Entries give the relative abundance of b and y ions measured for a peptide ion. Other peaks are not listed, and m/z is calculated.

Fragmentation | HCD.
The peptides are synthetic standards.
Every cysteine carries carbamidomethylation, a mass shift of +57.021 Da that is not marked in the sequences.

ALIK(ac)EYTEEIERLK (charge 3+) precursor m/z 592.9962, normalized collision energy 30
147.113	6 [y1]
185.128	24 [b2]
260.197	6 [y2]
298.213	3 [b3]
416.298	4 [y3]
468.318	2 [b4]
509.282	6 [y8^2]
545.341	9 [y4]
590.814	7 [y9^2]
597.361	1 [b5]
655.335	31 [y10^2]
658.425	10 [y5]
740.388	91 [y11^2]
787.467	9 [y6]
796.930	100 [y12^2]
853.472	5 [y13^2]
916.510	8 [y7]
1017.557	9 [y8]
1180.621	8 [y9]
1309.663	9 [y10]

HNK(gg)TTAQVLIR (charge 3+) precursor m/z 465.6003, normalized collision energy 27
175.119	16 [y1]
201.147	3 [y3^2]
250.681	2 [y4^2]
252.109	11 [b2]
288.203	21 [y2]
298.151	8 [b4^2]
314.711	4 [y5^2]
348.675	5 [b5^2]
350.229	2 [y6^2]
384.193	13 [b6^2]
401.287	74 [y3]
448.223	23 [b7^2]
494.247	6 [b3]
497.757	9 [b8^2]
500.355	100 [y4]
572.346	2 [y9^2]
595.295	11 [b4]
628.414	79 [y5]
696.342	10 [b5]
699.451	38 [y6]
767.379	17 [b6]
800.499	14 [y7]
895.438	9 [b7]
901.547	3 [y8]

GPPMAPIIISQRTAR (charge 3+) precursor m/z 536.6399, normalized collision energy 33
155.081	14 [b2]
175.119	4 [y1]
252.134	2 [b3]
454.212	2 [b5]
577.854	23 [y10^2]
613.372	14 [y11^2]
678.893	14 [y12^2]
718.395	2 [y6]
727.419	100 [y13^2]

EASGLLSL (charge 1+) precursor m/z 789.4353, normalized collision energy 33
132.102	4 [y1]
201.087	15 [b2]
219.134	32 [y2]
288.119	15 [b3]
332.218	14 [y3]
345.140	53 [b4]
458.225	100 [b5]
571.309	19 [b6]
658.341	5 [b7]

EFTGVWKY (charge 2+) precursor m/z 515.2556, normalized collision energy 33
182.081	88 [y1]
277.118	23 [b2]
310.176	100 [y2]
377.200	4 [y6^2]
435.187	4 [b4]
496.255	90 [y3]
595.324	20 [y4]
652.345	61 [y5]
753.393	55 [y6]
900.461	7 [y7]